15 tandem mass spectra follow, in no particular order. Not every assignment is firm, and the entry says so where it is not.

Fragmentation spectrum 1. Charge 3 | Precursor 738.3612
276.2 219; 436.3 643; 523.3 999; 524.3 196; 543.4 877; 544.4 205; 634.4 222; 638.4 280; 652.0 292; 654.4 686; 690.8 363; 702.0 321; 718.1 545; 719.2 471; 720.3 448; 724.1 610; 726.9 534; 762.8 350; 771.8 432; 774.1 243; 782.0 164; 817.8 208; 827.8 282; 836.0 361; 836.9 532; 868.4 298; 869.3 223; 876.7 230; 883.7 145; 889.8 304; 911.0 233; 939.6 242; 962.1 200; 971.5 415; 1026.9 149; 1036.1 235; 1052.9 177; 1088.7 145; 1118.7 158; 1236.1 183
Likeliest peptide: [Carbamyl]-TQGNVFATDAILATLMSC[Carbamidomethyl]TR (90%)
Bond coverage: 12 of 19
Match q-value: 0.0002
Order taken from the database: T1-Q2, G3-V5, T8-I11, T19-R20
Fragment matches: y2 276.2 | y3 436.3 | y4 523.3 | y4 M+1 524.3 | b5 543.4 | b5 M+1 544.4 | y5 654.4 | b14 2+ 724.1 | y13 2+ 726.9 | y14 2+ 762.8 | y15 2+ 836.0 | b16-H2O 2+ 836.9 | y7 868.4 | y16-H2O 2+ 876.7 | b17 2+ 889.8 | y8 939.6 | y18-H2O 2+ 962.1 | y18 2+ 971.5 | y9 1052.9

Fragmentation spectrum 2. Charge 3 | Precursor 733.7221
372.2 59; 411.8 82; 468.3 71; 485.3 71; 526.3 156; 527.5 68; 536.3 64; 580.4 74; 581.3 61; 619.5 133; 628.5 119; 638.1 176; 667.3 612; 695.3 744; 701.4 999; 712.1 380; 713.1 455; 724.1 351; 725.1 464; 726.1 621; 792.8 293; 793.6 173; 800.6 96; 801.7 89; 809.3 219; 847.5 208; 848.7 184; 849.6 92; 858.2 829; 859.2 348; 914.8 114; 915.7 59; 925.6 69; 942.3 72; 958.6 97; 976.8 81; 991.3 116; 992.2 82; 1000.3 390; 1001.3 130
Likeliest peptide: SLGNILQAKPTSS[Phospho]PAKGPPQK (75%) or SLGNILQAKPTS[Phospho]SPAKGPPQK (15%) or SLGNILQAKPT[Phospho]SSPAKGPPQK (5%)
Positional isomers that this scan does not fully resolve.
Protein: Treacle protein (TCOF1, Q13428)
Fragment matches under the best match: y8 2+ 411.8 | b5 485.3 | y5 526.3 | y5 M+1 527.5 | y12 2+ 638.1 | b15-H3PO4 2+ 724.1 | y7 725.1 | b7 726.1 | y16 2+ 858.2 | y17 2+ or b18 2+ 914.8 | y19 2+ 1000.3

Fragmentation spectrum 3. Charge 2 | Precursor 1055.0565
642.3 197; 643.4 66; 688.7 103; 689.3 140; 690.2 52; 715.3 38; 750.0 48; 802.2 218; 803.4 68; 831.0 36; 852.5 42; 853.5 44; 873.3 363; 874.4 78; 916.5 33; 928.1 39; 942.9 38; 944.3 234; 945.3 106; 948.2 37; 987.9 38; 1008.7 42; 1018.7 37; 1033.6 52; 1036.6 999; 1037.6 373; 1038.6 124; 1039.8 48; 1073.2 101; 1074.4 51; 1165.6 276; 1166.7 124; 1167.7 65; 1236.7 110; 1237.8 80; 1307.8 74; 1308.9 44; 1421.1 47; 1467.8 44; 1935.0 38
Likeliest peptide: no peptide assigned

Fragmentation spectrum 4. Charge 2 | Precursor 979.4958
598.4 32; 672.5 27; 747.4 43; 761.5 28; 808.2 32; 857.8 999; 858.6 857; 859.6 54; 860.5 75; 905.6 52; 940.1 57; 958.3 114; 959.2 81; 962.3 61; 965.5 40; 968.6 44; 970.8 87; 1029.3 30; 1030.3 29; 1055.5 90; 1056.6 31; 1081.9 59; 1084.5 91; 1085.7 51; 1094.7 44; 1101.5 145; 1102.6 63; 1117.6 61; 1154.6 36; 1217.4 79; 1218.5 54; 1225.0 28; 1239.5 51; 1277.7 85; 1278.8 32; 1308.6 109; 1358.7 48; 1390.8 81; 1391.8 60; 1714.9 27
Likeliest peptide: [Carbamidomethyl]-GEPGGILC[Carbamidomethyl]FLPGWQEIK (35%)
Fragment matches: y7 or y15 2+ 857.8 | b10-NH3 1084.5 | b10-NH3 M+1 1085.7 | b10 1101.5 | b10 M+1 1102.6 | y9 1117.6 | y10 1277.7 | y10 M+1 1278.8 | y11 1390.8 | y11 M+1 1391.8 | y15 1714.9

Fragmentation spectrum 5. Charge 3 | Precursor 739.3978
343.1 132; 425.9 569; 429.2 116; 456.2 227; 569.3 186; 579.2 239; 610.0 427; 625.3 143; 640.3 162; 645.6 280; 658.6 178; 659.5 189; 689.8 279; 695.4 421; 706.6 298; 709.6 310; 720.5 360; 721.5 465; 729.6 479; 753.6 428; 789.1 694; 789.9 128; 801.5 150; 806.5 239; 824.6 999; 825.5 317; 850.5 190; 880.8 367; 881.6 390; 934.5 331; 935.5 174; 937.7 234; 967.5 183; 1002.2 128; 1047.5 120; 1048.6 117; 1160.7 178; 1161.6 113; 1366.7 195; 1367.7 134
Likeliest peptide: [Carbamyl]-GLELLAASEAPRDPPGQAKPR (90%)
Bond coverage: 10 of 20
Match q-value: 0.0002
Protein: Active regulator of SIRT1 (RPS19BP1, Q86WX3)
Order taken from the database: G1-L2, P11-D13, P14-R21
Fragment matches: b3 343.1 | y8 2+ 425.9 | b4 456.2 | b5 569.3 | y11 2+ 610.0 | y18 3+ 625.3 | b6 640.3 | y12 2+ 645.6 | y13 2+ 709.6 | y14 2+ 753.6 | y15 2+ 789.1 | y16 2+ 824.6 | y8 850.5 | y17 2+ 880.8 | y18 2+ 937.7 | y19 2+ 1002.2 | b13 1366.7 | b13 M+1 1367.7

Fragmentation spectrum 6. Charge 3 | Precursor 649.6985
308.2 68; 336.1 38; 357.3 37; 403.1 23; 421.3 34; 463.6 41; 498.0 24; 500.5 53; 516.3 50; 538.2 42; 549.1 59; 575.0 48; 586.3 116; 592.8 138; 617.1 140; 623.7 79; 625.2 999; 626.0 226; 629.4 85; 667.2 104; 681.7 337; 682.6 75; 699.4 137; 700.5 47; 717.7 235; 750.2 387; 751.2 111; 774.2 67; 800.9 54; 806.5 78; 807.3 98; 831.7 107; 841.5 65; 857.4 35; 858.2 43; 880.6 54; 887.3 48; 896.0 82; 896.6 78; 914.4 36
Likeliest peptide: [Carbamidomethyl]-DYLHLPPEIVPATLRR (30%) or D[Carbamidomethyl]YLHLPPEIVPATLRR (5%)
Positional isomers that this scan does not fully resolve.
Fragment matches under the best match: a2 308.2 | b2 336.1 | y6 2+ 357.3 | a3 421.3 | b4 586.3 | y15 3+ 592.8 | y11 2+ 625.2 | y12 2+ 681.7 | b5 699.4 | b5 M+1 700.5 | y13 2+ 750.2 | y14 2+ 806.5 | b15 2+ 887.3

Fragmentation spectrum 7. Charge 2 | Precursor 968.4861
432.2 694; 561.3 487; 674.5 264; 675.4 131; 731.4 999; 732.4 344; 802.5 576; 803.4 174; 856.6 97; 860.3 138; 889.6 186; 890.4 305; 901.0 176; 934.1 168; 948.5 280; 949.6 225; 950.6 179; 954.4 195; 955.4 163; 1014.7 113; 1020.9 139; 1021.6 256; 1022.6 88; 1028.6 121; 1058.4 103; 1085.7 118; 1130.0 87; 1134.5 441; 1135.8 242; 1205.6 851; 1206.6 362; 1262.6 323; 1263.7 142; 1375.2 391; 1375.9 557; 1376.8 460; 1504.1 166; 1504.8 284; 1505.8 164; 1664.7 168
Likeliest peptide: [Carbamyl]-ETC[Carbamidomethyl]LITFLLAGIEC[Carbamidomethyl]PR (90%)
Bond coverage: 8 of 15
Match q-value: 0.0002
Order taken from the database: E1-F7, P15-R16
Fragment matches: y3 432.2 | y4 561.3 | y5 674.5 | y5 M+1 675.4 | y6 731.4 | y6 M+1 732.4 | y7 802.5 | y7 M+1 803.4 | b7-H2O 890.4 | b8 1021.6 | b8 M+1 1022.6 | y9 1028.6 | b9 1134.5 | b10 1205.6 | b10 M+1 1206.6 | b11 1262.6 | b11 M+1 1263.7 | b12 1375.9 | b12 M+1 1376.8 | b13 1504.8 | b13 M+1 1505.8 | b14 1664.7

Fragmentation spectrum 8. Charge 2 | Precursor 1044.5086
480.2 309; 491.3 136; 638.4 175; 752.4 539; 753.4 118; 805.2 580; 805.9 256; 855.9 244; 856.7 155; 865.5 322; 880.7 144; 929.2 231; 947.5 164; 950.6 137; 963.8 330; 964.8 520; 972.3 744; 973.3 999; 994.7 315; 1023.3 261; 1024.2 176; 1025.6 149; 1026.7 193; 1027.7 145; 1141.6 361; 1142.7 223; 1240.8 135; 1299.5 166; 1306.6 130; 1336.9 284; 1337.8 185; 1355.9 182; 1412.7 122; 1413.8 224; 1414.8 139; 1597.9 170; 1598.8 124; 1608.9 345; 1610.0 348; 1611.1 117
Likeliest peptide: [Carbamyl]-TSFTPVGDVFELNFMNVK (75%)
Fragment matches: b4 480.2 | y4 491.3 | y5 638.4 | y6 752.4 | y6 M+1 753.4 | y14 2+ 805.2 | y15 2+ 855.9 | y7 865.5 | y16 2+ 929.2 | b9 947.5 | y17-H2O 2+ 963.8 | y17 2+ 972.3 | y8 994.7 | y9 1141.6 | y9 M+1 1142.7 | y10 1240.8 | b12 1336.9 | b12 M+1 1337.8 | y11 1355.9 | y12 1412.7 | b14 1597.9 | b14 M+1 1598.8 | y14 1608.9 | y14 M+1 1610.0

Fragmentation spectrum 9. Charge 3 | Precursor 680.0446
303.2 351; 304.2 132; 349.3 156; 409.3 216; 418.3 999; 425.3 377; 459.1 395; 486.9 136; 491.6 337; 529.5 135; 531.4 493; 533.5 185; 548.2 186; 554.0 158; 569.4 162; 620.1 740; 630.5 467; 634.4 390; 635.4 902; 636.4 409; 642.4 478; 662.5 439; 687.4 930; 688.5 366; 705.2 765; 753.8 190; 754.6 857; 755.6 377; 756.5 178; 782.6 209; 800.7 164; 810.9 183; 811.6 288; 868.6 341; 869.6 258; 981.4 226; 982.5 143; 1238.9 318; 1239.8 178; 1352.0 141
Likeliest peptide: [Carbamidomethyl]-AVDEAVILLQEIGVLDQR (60%)
Fragment matches: y2 303.2 | y3 418.3 | b9 2+ 491.6 | y9 2+ 529.5 | y4 531.4 | b11 2+ 620.1 | y5 630.5 | b6 or y11 2+ 642.4 | y6 687.4 | y6 M+1 688.5 | b13 2+ 705.2 | b14 2+ 754.6 | y7-H2O 782.6 | y7 800.7 | b15 2+ 810.9 | b16 2+ or b8 868.6 | b11 1238.9 | b11 M+1 1239.8 | b12 1352.0

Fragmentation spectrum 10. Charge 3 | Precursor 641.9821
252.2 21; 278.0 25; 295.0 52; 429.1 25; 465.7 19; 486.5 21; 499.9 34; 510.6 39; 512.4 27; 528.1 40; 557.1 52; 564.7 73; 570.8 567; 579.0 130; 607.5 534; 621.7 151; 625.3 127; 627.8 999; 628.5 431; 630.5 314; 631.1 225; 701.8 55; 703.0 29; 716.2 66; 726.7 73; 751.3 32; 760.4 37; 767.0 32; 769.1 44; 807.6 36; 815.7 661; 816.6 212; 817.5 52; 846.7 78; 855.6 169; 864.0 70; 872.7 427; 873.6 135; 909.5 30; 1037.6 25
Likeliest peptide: [Carbamyl]-HNPTVTGHQEQTYLQK (35%)
Fragment matches: b2-NH3 278.0 | b2 295.0 | y9-H2O 2+ 579.0 | y10-H2O 2+ 607.5 | b11-H2O 2+ 627.8 | y13 2+ 767.0 | b13 2+ 769.1 | y14 2+ 815.7 | y15 2+ 872.7 | y7 909.5 | y8 1037.6

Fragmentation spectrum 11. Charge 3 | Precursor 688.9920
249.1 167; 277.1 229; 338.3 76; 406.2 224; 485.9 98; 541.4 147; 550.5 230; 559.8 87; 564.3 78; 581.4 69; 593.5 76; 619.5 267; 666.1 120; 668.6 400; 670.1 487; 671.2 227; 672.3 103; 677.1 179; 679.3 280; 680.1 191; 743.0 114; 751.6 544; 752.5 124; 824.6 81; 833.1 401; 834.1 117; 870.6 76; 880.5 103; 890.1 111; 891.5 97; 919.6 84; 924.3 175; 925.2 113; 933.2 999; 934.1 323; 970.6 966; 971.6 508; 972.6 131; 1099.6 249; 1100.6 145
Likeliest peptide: unidentified

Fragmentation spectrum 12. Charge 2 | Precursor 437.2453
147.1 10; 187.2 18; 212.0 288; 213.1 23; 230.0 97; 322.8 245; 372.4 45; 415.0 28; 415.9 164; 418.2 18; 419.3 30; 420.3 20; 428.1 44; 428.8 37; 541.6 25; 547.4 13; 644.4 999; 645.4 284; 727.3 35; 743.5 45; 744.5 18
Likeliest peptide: [Carbamyl]-SVPTWLK (90%)
Bond coverage: 3 of 6
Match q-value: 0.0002
Order taken from the database: P3-L6
Fragment matches: y1 147.1 | b2-H2O 212.0 | b2 230.0 | y5 2+ 322.8 | y6 2+ 372.4 | y5 644.4 | y5 M+1 645.4 | b6 727.3 | y6 743.5 | y6 M+1 744.5

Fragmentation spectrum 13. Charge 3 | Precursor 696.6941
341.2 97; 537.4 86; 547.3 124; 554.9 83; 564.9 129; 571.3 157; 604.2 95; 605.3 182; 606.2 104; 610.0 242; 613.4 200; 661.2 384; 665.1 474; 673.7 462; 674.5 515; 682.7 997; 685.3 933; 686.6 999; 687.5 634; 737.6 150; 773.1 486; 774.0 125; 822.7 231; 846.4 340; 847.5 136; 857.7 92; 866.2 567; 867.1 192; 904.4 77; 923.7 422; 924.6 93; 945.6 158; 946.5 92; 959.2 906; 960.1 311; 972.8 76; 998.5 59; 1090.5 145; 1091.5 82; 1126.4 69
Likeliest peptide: [Carbamyl]-KADSVANQGTKVEGITNQGK (65%) or K[Carbamyl]ADSVANQGTKVEGITNQGK (20%)
Positional isomers that this scan does not fully resolve.
Protein: Ribosome-binding protein 1 (RRBP1, Q9P2E9)
Fragment matches under the best match: b3-NH3 341.2 | y10 2+ 537.4 | y5 547.3 | b13 2+ 686.6 | y14 2+ 737.6 | y15 2+ 773.1 | y16 2+ 822.7 | y8 846.4 | y8 M+1 847.5 | y17 2+ 866.2 | y18 2+ 923.7 | y9 945.6 | y9 M+1 946.5 | y19 2+ 959.2 | b10-NH3 998.5 | b11-NH3 1126.4

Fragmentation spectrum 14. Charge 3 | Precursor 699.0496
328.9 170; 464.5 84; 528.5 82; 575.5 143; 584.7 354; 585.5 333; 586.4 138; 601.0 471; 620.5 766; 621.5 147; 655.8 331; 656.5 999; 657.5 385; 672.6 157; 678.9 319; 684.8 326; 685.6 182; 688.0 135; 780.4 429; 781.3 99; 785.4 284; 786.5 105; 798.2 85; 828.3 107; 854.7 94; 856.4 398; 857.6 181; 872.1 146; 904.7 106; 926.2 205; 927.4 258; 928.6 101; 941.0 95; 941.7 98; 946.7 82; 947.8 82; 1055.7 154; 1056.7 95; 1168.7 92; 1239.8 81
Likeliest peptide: MIAGQVLDINLAAEPK[Carbamyl]VNR (90%)
Bond coverage: 10 of 18
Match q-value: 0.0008
Order taken from the database: M1-I2, A3-Q5, V6-D8, P15-K16, V17-R19
Fragment matches: y5 2+ 328.9 | y8 2+ 464.5 | b10 2+ 528.5 | b11 2+ 584.7 | b12 2+ 620.5 | b13 2+ 655.8 | y5 656.5 | y5 M+1 657.5 | y6 785.4 | y6 M+1 786.5 | y14 2+ 798.2 | b8 828.3 | b16 2+ 854.7 | y7 856.4 | y7 M+1 857.6 | y17 2+ 926.2 | y8 927.4 | b9 941.7 | b10 1055.7 | b10 M+1 1056.7 | b11 1168.7 | b12 1239.8

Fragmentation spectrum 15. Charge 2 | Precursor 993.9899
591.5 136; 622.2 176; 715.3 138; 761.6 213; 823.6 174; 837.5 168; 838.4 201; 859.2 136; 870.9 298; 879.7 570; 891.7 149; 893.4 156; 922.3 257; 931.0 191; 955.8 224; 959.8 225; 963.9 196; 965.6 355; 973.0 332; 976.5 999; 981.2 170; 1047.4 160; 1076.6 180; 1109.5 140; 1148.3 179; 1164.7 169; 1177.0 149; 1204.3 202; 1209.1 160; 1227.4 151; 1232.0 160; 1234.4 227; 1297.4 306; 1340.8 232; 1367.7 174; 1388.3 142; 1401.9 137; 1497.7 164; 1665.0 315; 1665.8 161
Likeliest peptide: [Carbamyl]-WFGFLEAQQAFQSVGTK (40%)
Fragment matches: b6 823.6 | y8 837.5 | y16 2+ 879.7 | y9 965.6 | y10-NH3 1076.6 | y11 1164.7 | b14-H2O 1665.0

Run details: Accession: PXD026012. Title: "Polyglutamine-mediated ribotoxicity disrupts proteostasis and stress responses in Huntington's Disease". Species listed for the study: Homo sapiens and Mus musculus. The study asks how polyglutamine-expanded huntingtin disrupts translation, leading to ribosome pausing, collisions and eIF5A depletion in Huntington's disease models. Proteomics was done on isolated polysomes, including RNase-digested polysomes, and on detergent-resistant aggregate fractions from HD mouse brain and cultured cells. Proteolytic enzyme: trypsin. Fragment m/z values are accurate only to about 0.5.